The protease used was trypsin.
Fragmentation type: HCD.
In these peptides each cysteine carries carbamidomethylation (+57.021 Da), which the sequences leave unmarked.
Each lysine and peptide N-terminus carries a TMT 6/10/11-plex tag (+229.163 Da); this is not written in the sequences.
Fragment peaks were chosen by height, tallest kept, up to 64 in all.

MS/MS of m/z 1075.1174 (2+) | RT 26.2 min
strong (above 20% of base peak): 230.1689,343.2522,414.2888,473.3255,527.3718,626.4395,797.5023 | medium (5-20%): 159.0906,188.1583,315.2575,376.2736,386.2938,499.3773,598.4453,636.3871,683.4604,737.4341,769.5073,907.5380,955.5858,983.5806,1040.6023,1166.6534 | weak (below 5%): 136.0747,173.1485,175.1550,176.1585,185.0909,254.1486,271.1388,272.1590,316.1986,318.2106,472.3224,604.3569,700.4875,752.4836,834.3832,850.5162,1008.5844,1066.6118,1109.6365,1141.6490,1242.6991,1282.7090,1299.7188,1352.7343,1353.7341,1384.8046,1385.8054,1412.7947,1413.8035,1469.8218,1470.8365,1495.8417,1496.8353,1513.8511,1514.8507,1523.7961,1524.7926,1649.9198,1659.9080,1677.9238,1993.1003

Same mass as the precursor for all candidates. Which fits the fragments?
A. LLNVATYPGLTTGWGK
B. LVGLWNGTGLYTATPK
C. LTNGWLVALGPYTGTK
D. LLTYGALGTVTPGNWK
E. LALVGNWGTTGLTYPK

E, namely LALVGNWGTTGLTYPK. The number of matched b and y ions is 2 for A, 3 for B, 3 for C, 2 for D and 24 for E.

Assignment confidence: firm, 99%
Assignments:
473.3255 y2
527.3718 b3
230.1689 tag ion
414.2888 b2
343.2522 b1
626.4395 b4
797.5023 b6
376.2736 y1
636.3871 y3
315.2575 a1
683.4604 b5
737.4341 y4
499.3773 a3
386.2938 a2
907.5380 y6
983.5806 b7
955.5858 a7
159.0906 imm. W
769.5073 a6
1166.6534 y9
1040.6023 b8
598.4453 a4
1524.7926 y12 iso1
1141.6490 b9
1299.7188 b11
136.0747 imm. Y
1008.5844 y7
1413.8035 b12 iso1
1523.7961 y12
1496.8353 b13-H2O iso1
1353.7341 y10 iso1
850.5162 y5
1412.7947 b12
1385.8054 a12 iso1
1384.8046 a12
1242.6991 b10
1066.6118 precursor-NH3++
1352.7343 y10
1513.8511 b13
1109.6365 y8
271.1388 int VGN
272.1590 int TGL
254.1486 int TGL-H2O
1495.8417 b13-H2O